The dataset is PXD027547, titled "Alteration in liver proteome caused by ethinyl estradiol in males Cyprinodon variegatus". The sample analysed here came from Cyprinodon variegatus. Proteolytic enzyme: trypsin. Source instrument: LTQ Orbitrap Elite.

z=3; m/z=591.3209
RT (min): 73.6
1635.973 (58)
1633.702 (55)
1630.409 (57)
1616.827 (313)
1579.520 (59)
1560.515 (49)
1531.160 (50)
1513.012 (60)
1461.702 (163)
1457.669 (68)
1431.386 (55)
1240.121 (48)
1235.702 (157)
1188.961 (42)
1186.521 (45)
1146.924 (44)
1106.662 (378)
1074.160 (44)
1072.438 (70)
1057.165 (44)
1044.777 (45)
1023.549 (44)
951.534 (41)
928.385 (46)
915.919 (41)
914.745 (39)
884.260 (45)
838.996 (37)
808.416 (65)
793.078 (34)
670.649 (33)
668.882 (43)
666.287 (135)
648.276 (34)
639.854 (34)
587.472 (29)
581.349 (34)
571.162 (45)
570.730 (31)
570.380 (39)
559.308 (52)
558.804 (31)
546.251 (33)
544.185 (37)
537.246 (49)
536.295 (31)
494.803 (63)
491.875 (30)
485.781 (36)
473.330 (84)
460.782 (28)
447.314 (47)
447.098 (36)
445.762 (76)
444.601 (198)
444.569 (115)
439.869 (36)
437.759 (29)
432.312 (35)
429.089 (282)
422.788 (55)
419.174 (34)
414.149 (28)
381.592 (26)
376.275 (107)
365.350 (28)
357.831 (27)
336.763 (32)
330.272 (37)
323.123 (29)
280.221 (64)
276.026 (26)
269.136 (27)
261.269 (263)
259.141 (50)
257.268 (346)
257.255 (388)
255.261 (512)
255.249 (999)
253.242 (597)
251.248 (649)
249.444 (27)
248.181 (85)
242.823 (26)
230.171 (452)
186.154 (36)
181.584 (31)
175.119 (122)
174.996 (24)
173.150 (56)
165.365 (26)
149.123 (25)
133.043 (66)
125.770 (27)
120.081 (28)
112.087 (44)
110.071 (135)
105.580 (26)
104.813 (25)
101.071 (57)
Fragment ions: y1 +R = 175.119, y4 +TC(cam)T = 537.246, y5 +E = 666.287, y7 +FD = 928.385, y9 +GS = 1072.438, b4++ = 422.788, b6 +FD = 1106.662, b7 +E = 1235.702, b8++ +T = 668.882, y2-NH3 = 259.141, y3-NH3 = 419.174, y5-H2O = 648.276, R-NH3 immonium = 112.087, F immonium = 120.081, C(cam) immonium = 133.043, tag ion = 230.171
Best match: (tmt)-K(tmt)IGSFDETC(cam)TR, 90%
Chemical formula: C70[13C]8H128N18[15N]2O24S
Monoisotopic mass: 1770.9340 Da
Precursor error: +3.9 ppm
Matched intensity: 18%
Backbone bonds with an ion: 6 of 10
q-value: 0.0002
Organism: Cyprinodon variegatus